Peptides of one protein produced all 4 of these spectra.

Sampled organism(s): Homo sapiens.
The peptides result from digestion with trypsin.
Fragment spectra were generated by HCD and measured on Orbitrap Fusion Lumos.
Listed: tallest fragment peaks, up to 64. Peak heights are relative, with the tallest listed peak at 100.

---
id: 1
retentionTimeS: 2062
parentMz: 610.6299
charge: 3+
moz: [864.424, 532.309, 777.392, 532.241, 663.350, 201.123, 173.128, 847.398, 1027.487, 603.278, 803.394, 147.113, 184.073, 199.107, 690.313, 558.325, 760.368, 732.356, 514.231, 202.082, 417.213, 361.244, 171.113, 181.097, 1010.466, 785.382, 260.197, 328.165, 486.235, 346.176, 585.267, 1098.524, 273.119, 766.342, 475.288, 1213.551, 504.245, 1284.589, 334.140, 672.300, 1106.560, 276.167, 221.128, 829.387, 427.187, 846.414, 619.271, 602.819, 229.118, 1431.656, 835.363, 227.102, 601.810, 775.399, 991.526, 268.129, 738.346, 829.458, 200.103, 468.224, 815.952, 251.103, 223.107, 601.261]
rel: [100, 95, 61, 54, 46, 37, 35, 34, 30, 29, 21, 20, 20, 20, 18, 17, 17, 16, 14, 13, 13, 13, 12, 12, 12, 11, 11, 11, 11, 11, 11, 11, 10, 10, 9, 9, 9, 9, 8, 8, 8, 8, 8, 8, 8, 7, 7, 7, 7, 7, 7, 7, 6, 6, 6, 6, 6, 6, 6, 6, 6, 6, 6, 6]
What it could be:
- ISPTFADAYSNMGNTLK [99%]
Interpreted peaks: 147.113 (y1) | 260.197 (y2) | 361.244 (y3) | 475.288 (y4) | 532.309 (y5) | 663.350 (y6) | 777.392 (y7) | 864.424 (y8) | 1027.487 (y9) | 1098.524 (y10) | 1213.551 (y11) | 1284.589 (y12) | 1431.656 (y13) | 201.123 (b2) | 732.356 (b7) | 803.394 (b8) | 760.368 (y7-NH3) | 846.414 (y8-H2O) | 847.398 (y8-NH3) | 1010.466 (y9-NH3) | 785.382 (b8-H2O) | 173.128 (a2) | 775.399 (a8) | 171.113 (PT-CO internal) | 181.097 (PT-H2O internal) | 184.073 (SN-H2O internal) | 199.107 (PT internal) | 202.082 (SN internal) | 223.107 (YS-CO internal) | 251.103 (YS internal) | 273.119 (GNT internal) | 328.165 (PTF-H2O internal) | 334.140 (FAD internal) | 346.176 (PTF internal) | 417.213 (PTFA internal) | 532.241 (PTFAD internal) | 603.278 (PTFADA internal)

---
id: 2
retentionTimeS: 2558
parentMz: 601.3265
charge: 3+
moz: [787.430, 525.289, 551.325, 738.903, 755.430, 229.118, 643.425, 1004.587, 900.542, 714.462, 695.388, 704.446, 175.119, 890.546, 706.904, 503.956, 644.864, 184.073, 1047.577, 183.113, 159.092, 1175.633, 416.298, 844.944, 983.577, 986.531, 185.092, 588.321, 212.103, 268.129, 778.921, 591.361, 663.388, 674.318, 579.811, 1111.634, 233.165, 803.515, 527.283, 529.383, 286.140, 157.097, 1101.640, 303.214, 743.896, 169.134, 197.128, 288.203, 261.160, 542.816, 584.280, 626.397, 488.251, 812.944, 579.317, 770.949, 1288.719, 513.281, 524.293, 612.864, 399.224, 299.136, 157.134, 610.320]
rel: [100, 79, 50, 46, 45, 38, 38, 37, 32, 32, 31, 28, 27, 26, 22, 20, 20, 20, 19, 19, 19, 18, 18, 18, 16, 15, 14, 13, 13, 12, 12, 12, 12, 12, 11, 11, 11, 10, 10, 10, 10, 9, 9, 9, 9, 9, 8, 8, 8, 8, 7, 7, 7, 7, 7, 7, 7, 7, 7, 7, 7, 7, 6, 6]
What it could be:
- IDPSTLQM(+15.99)WANILKR [99%]
Interpreted peaks: 175.119 (y1) | 303.214 (y2) | 416.298 (y3) | 529.383 (y4) | 643.425 (y5) | 714.462 (y6) | 900.542 (y7) | 1047.577 (y8) | 524.293 (y8++) | 1175.633 (y9) | 588.321 (y9++) | 1288.719 (y10) | 644.864 (y10++) | 695.388 (y11++) | 738.903 (y12++) | 787.430 (y13++) | 525.289 (y13+++) | 844.944 (y14++) | 229.118 (b2) | 626.397 (y5-NH3) | 983.577 (y8-CH4SO) | 1111.634 (y9-CH4SO) | 579.811 (y9-NH3++) | 612.864 (y10-CH4SO++) | 663.388 (y11-CH4SO++) | 706.904 (y12-CH4SO++) | 755.430 (y13-CH4SO++) | 778.921 (y13-NH3++) | 812.944 (y14-CH4SO++) | 157.097 (PS-CO internal) | 185.092 (PS internal) | 268.129 (PST-H2O internal) | 286.140 (PST internal) | 399.224 (PSTL internal) | 527.283 (PSTLQ internal) | 674.318 (PSTLQM(+15.99) internal) | 159.092 (W immonium)

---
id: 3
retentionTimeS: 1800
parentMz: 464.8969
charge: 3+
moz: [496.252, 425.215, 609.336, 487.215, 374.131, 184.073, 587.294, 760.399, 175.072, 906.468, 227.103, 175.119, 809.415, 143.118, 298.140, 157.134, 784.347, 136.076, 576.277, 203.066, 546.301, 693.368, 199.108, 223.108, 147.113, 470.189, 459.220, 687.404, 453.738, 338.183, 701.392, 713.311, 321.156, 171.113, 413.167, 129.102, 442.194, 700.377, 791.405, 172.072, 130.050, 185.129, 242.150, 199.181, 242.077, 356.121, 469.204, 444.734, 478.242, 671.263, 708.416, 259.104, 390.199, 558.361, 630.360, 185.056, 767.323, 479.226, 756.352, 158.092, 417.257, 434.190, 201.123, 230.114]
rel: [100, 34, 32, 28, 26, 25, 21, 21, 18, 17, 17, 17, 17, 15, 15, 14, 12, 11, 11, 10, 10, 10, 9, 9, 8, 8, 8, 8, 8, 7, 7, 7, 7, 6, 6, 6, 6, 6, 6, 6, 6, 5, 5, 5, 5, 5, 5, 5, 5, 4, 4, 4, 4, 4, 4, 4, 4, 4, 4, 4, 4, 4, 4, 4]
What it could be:
- DSGNIPEAIASYR [99%]
Interpreted peaks: 175.119 (y1) | 338.183 (y2) | 425.215 (y3) | 496.252 (y4) | 609.336 (y5) | 809.415 (y7) | 906.468 (y8) | 453.738 (y8++) | 203.066 (b2) | 374.131 (b4) | 487.215 (b5) | 713.311 (b7) | 784.347 (b8) | 158.092 (y1-NH3) | 321.156 (y2-NH3) | 478.242 (y4-H2O) | 479.226 (y4-NH3) | 791.405 (y7-H2O) | 444.734 (y8-H2O++) | 587.294 (y11-NH3++) | 185.056 (b2-H2O) | 242.077 (b3-H2O) | 356.121 (b4-H2O) | 469.204 (b5-H2O) | 470.189 (b5-NH3) | 767.323 (b8-NH3) | 175.072 (a2) | 756.352 (a8) | 459.220 (parent-NH3+++) | 157.134 (AI-CO internal) | 172.072 (GN internal) | 185.129 (AI internal) | 199.108 (PE-CO internal) | 227.103 (PE internal) | 259.104 (SGN internal) | 298.140 (PEA internal) | 136.076 (Y immonium)
Probably mixed in: GIALWGGEK (2+, m/z 465.76): 147.113 (y1) | 171.113 (b2) | 242.150 (b3) | 390.199 (y4) | 576.277 (y5) | 760.399 (y7)

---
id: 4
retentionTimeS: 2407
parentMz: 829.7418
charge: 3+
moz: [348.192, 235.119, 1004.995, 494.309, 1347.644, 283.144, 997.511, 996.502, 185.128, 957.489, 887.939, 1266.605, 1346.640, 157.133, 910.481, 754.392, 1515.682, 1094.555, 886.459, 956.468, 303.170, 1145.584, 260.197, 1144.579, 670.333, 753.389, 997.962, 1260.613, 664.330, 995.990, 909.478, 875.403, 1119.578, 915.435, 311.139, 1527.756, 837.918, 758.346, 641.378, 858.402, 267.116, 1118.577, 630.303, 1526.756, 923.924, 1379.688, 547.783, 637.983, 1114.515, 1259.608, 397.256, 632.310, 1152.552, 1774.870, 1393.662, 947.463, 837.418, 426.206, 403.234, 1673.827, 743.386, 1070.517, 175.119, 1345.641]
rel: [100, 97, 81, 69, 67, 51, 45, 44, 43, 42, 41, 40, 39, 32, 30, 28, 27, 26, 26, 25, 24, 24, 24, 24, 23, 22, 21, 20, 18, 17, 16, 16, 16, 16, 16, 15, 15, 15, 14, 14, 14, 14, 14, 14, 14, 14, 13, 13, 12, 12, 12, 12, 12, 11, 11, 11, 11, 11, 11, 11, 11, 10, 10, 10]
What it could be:
- LAYMPHTFFIGDHANMFPHLK [99%]
Interpreted peaks: 260.197 (y2) | 397.256 (y3) | 494.309 (y4) | 641.378 (y5) | 886.459 (y7) | 957.489 (y8) | 1094.555 (y9) | 547.783 (y9++) | 1266.605 (y11) | 1379.688 (y12) | 1526.756 (y13) | 1673.827 (y14) | 837.418 (y14++) | 1774.870 (y15) | 887.939 (y15++) | 956.468 (y16++) | 1004.995 (y17++) | 1070.517 (y18++) | 185.128 (b2) | 348.192 (b3) | 1393.662 (b12) | 858.402 (b15++) | 923.924 (b16++) | 1114.515 (b19++) | 947.463 (y16-H2O++) | 995.990 (y17-H2O++) | 1260.613 (b11-H2O) | 157.133 (a2) | 235.119 (PH internal) | 630.303 (PHTFF internal) | 743.386 (PHTFFI internal) | 837.918 (y14++ isotope) | 1527.756 (y13 isotope)

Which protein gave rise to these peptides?
UDP-N-acetylglucosamine--peptide N-acetylglucosaminyltransferase 110 kDa subunit (OGT, O15294).

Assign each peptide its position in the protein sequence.
ISPTFADAYSNMGNTLK (390-406), DSGNIPEAIASYR (441-453), LAYMPHTFFIGDHANMFPHLK (696-716), IDPSTLQMWANILKR (853-867).

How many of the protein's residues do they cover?
They account for 66 of the protein's 1046 residues (6%).